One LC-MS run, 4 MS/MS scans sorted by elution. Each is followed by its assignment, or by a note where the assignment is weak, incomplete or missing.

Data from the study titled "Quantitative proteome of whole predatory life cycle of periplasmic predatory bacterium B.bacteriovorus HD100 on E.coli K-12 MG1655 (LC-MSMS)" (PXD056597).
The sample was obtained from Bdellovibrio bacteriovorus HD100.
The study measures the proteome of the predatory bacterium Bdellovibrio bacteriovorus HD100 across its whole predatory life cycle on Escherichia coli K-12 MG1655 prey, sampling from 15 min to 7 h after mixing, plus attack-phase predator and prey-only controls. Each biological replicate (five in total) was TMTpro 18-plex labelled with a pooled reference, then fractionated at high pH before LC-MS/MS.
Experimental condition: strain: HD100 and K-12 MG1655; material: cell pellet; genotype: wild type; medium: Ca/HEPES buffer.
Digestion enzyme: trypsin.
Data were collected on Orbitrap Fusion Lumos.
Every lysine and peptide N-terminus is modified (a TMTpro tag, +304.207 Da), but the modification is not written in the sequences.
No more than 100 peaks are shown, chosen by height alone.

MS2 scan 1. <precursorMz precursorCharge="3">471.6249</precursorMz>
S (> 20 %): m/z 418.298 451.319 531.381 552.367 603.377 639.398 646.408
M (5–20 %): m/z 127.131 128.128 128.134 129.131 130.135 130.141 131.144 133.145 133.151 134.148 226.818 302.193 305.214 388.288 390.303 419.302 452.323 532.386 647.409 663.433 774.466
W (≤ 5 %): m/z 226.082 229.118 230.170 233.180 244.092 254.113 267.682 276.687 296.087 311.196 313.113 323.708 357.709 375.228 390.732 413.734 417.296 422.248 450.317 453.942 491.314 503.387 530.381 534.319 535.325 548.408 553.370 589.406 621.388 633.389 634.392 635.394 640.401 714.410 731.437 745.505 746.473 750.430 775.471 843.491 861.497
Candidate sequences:
- LLDQSTK - 0.98
Elemental formula: C50[13C]14H111N11[15N]4O19; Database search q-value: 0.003; Observed mass: 1411.853 Da
Peak annotations: 451.32 [y1], 552.37 [y2], 276.69 [y2++], 639.40 [y3], 418.30 [b1], 531.38 [b2], 646.41 [b3], 774.47 [b4], 861.50 [b5], 267.68 [y2-H2O++], 621.39 [y3-H2O], 311.20 [y3-H2O++], 750.43 [y4-NH3], 375.23 [y4-H2O++], 843.49 [b5-H2O], 390.30 [a1], 503.39 [a2], 746.47 [a4], 229.12 [LD internal], 244.09 [DQ internal], 305.21 [tag ion], 127.13 [reporter], 128.13 [reporter], 128.13 [reporter], 129.13 [reporter], 130.14 [reporter], 130.14 [reporter], 131.14 [reporter], 133.15 [reporter], 133.15 [reporter], 134.15 [reporter], 419.30 [b1 M+1], 452.32 [y1 M+1], 532.39 [b2 M+1], 553.37 [y2 M+1], 640.40 [y3 M+1], 647.41 [b3 M+1], 775.47 [b4 M+1]

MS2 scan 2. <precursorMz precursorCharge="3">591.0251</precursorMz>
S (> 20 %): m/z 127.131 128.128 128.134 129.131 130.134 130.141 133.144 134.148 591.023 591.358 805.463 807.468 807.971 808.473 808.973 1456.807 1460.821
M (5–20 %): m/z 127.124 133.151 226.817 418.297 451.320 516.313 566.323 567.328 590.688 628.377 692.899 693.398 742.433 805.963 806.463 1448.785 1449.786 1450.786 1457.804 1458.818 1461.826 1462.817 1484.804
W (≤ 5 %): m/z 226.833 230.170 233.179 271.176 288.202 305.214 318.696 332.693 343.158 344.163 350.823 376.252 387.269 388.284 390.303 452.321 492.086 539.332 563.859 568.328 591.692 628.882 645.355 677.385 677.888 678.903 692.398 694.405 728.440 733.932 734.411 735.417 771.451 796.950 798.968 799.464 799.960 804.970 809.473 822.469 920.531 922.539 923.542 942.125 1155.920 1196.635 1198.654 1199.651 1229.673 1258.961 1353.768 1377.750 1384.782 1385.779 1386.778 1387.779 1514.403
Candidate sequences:
- LFEKEEVLR - 0.99
Elemental formula: C69[13C]14H137N15[15N]4O22; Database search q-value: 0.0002; Observed mass: 1770.053 Da
Peak annotations: 288.20 [y2], 387.27 [y3], 516.31 [y4], 645.36 [y5], 539.33 [y6++], 1353.77 [y8], 677.39 [y8++], 418.30 [b1], 563.86 [b4++], 628.38 [b5++], 1384.78 [b6], 692.90 [b6++], 742.43 [b7++], 798.97 [b8++], 271.18 [y2-NH3], 390.30 [a1], 591.02 [prec+++], 305.21 [tag ion], 127.12 [reporter], 127.13 [reporter], 128.13 [reporter], 128.13 [reporter], 129.13 [reporter], 130.13 [reporter], 130.14 [reporter], 133.14 [reporter], 133.15 [reporter], 134.15 [reporter], 591.36 [prec+++ M+1], 591.69 [prec+++ M+2], 628.88 [b5++ M+1], 677.89 [y8++ M+1], 693.40 [b6++ M+1], 799.46 [b8++ M+1], 799.96 [b8++ M+2], 1385.78 [b6 M+1]

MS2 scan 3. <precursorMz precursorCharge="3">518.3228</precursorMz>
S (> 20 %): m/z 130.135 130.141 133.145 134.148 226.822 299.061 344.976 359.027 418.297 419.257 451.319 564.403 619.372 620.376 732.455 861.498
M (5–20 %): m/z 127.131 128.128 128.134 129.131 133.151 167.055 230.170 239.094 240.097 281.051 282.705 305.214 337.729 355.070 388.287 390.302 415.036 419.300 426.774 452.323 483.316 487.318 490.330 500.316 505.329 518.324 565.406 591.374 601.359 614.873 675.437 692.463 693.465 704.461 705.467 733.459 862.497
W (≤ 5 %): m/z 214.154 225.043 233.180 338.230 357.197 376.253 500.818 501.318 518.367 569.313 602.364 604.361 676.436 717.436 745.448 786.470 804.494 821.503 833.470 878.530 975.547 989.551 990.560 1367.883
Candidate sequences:
- ISNLEQLK - 0.99
Elemental formula: C57[13C]14H123N13[15N]4O20; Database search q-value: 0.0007; Observed mass: 1551.947 Da
Peak annotations: 451.32 [y1], 564.40 [y2], 282.71 [y2++], 692.46 [y3], 821.50 [y4], 418.30 [b1], 505.33 [b2], 619.37 [b3], 732.46 [b4], 861.50 [b5], 989.55 [b6], 675.44 [y3-NH3], 487.32 [b2-H2O], 601.36 [b3-H2O], 390.30 [a1], 591.37 [a3], 704.46 [a4], 518.32 [prec+++], 305.21 [tag ion], 127.13 [reporter], 128.13 [reporter], 128.13 [reporter], 129.13 [reporter], 130.14 [reporter], 130.14 [reporter], 133.15 [reporter], 133.15 [reporter], 134.15 [reporter], 419.30 [b1 M+1], 452.32 [y1 M+1], 565.41 [y2 M+1], 602.36 [b3-H2O M+1], 620.38 [b3 M+1], 676.44 [y3-NH3 M+1], 693.47 [y3 M+1], 705.47 [a4 M+1], 733.46 [b4 M+1], 862.50 [b5 M+1], 990.56 [b6 M+1]

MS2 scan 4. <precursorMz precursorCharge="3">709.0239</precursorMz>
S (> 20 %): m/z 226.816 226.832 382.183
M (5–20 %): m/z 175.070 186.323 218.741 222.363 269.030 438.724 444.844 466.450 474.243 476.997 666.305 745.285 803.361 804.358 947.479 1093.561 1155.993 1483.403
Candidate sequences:
- DMDPLAVLVSSANAM[Oxidation]DR - 0.60
Observed mass: 2124.050 Da
Peak annotations: 666.31 [b3], 947.48 [b6], 803.36 [y8-CH4SO], 804.36 [y8-CH4SO M+1]